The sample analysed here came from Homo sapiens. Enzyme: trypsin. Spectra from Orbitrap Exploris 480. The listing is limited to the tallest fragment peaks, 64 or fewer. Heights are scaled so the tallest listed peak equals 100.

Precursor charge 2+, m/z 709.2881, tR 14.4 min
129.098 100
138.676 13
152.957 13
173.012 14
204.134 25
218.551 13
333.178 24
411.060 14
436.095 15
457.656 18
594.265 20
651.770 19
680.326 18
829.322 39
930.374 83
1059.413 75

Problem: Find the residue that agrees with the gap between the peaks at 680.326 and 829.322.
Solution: Difference 148.996, in line with cysteine (C) with methylthio (MMTS) blocking (residue mass 148.997).

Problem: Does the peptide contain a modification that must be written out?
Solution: Yes, modified as follows: methylthio (MMTS) blocking on C6.

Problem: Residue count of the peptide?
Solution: 12 residues.

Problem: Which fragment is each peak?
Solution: 204.134 is y(2) +GK, 333.178 is y(3) +E, 680.326 is y(6) +FAE, 829.322 is y(7) +C(mmts), 930.374 is y(8) +T, 1059.413 is y(9) +E, 594.265 is y(10)++ +K, 651.770 is y(11)++ +D

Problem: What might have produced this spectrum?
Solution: DDKETC(mmts)FAEEGK, very likely

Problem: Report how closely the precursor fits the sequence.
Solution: Compared with the calculated m/z (709.2841), the error amounts to +5.6 ppm.